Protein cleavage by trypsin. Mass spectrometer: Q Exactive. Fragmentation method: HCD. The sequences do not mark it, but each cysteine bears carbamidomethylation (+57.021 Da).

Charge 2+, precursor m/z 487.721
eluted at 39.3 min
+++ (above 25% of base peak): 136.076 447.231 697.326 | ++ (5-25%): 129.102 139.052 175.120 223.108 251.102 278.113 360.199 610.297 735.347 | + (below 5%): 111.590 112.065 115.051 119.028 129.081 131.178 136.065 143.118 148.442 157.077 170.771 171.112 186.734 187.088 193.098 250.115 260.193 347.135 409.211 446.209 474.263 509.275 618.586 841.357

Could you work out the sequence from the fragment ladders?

The precursor has m/z 487.721 and charge 2+, which gives a neutral mass of 973.427 Da.

From a start of water plus a proton (19.018), the y ions read from the C-terminal end:
y1 175.120: +156.102 = R
y3 360.199: +185.079 = a gap that could be A + N, or G + Q
y4 447.231: +87.032 = S
y5 610.297: +163.066 = Y
y6 697.326: +87.029 = S
Last y ion to MH+: 277.11 = a gap that could be N + Y

In the b series, reading runs from the N-terminus and begins at a proton (1.007):
b? 115.051: +114.044 = a mass that would fit N, or G + G
b? 278.113: +163.062 = Y

Putting the steps together: <gap 114.044>YSYS<gap 185.079>R. This is not a full sequence.

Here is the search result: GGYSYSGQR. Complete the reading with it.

Gap 114.044 -> GG (114.043)
Gap 185.079 -> GQ (185.080)
Its calculated mass is 973.425 Da, and the precursor gives 973.427.

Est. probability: 0.99
Peak annotations:
115.051 → b2
136.076 → immonium Y
175.120 → y1
223.108 → int YS-CO
250.115 → a3
251.102 → int YS
278.113 → b3
347.135 → b4-H2O
360.199 → y3
447.231 → y4
610.297 → y5
697.326 → y6